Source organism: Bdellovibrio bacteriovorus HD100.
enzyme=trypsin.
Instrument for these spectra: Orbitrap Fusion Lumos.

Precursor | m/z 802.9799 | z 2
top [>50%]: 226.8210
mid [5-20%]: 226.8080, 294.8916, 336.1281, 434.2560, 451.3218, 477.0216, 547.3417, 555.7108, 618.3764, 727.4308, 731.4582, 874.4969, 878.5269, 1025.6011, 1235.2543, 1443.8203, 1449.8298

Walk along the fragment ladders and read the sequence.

With m/z 802.9799 and charge 2+, the precursor has a neutral mass of 1603.945 Da.

Series: y; read from: C-terminus; start: water plus a proton (19.018):
y1 451.3218: +432.3040 = K(+304.21)
y3 727.4308: +276.1090 = a gap that fits E + F (order open)
y4 874.4969: +147.0661 = F
From: last y ion; to: whole peptide (MH+); difference: 730.46 = a stretch of undetermined residues

b series read N-terminus first; origin at a proton (1.007):
b1 434.2560: +433.2487 = E with the terminal +304.21
b2 547.3417: +113.0857 = L/I
b3 618.3764: +71.0347 = A
b4 731.4582: +113.0818 = L/I
b5 878.5269: +147.0687 = F
b6 1025.6011: +147.0742 = F
From the last b ion to the whole peptide (MH+, less water): 561.34 = a gap that fits E + K(+304.21) (order open)

Across the two ladders, b 1025.6011 to the complement of y 451.3218: 129.04 = E

Peptide matched to the spectrum: [TMTpro]-ELALFFEK[TMTpro], computed mass 1603.947 Da. The steps do not tell L from I, so the letters chosen there are not shown by the ladders.

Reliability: very high
Identified fragments:
y1: 451.3218
y3: 727.4308
y4: 874.4969
b1: 434.2560
b2: 547.3417
b3: 618.3764
b4: 731.4582
b5: 878.5269
b6: 1025.6011